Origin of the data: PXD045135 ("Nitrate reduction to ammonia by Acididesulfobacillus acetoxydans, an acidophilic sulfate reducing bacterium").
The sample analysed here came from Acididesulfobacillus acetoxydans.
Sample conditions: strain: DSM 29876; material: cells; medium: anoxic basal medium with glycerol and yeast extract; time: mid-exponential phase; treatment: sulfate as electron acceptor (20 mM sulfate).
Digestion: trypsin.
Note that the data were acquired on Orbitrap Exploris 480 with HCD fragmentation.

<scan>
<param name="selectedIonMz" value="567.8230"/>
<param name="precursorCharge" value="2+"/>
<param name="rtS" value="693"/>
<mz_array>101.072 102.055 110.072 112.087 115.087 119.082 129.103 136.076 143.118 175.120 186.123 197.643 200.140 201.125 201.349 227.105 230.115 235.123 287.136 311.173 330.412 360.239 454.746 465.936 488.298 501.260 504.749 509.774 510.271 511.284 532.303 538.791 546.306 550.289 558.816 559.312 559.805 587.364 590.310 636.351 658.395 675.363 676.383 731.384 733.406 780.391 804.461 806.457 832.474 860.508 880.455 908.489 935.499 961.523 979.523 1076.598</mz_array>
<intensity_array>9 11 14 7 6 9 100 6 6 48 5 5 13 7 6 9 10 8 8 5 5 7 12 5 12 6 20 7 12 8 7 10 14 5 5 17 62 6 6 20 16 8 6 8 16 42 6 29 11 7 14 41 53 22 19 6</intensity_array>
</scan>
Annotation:
| m/z | ion |
|---|---|
| 175.120 | y1 |
| 636.351 | y5 |
| 806.457 | y7 |
| 935.499 | y8 |
| 532.303 | y9++ |
| 200.140 | b2 |
| 311.173 | b3-H2O |
| 558.816 | parent-H2O++ |
| 559.312 | parent-NH3++ |
| 101.072 | imm Q |
| 102.055 | imm E |
| 112.087 | imm R-NH3 |
| 136.076 | imm Y |
Putative peptide: AKEGLAQVYR (99%)
Mods: none
Protein match: Nuclease SbcCD subunit D (sbcD, A0A8S0WEC3)
Residues: 306-315
Taxon: Acididesulfobacillus acetoxydans
Observed mass: 1133.631 Da
Order not shown by the fragments: G4-L5, A6-Y9